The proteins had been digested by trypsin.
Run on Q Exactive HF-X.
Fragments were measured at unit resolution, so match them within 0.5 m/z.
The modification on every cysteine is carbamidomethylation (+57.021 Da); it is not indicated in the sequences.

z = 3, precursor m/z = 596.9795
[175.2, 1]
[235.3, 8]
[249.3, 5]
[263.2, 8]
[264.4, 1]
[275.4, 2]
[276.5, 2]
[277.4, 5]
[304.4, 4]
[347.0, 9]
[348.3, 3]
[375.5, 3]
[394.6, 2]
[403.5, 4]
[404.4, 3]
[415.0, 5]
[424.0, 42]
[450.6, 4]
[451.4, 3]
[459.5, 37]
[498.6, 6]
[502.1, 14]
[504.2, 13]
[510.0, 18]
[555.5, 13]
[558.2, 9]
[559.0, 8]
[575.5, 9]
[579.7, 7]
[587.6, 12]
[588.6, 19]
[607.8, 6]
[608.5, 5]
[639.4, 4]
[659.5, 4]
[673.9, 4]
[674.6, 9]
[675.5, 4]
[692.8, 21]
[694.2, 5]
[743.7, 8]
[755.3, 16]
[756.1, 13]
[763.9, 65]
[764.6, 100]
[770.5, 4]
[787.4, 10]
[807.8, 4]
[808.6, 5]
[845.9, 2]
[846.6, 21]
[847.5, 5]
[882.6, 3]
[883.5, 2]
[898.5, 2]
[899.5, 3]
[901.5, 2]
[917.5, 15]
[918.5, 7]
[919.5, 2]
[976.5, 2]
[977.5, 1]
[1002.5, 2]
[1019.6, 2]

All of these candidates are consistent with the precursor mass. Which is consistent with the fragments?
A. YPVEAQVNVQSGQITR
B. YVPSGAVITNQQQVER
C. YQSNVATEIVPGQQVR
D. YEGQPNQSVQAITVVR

Answer: B
Number of matched b and y ions: 7 for A, 17 for B, 3 for C and 4 for D.

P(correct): 99%
Assigned peaks: a2+ at 235.3; b2+ at 263.2; y7++ at 451.4; y8++ or b10++ at 502.1; b5+ at 504.2; y9++ at 558.2; b6+ at 575.5; y10++ at 607.8; y5+ at 659.5; b7+ at 674.6; b7+ M+1 at 675.5; b13++ at 694.2; b14++ at 743.7; y14++ at 763.9; y6+ or b8+ at 787.4; y7+ at 901.5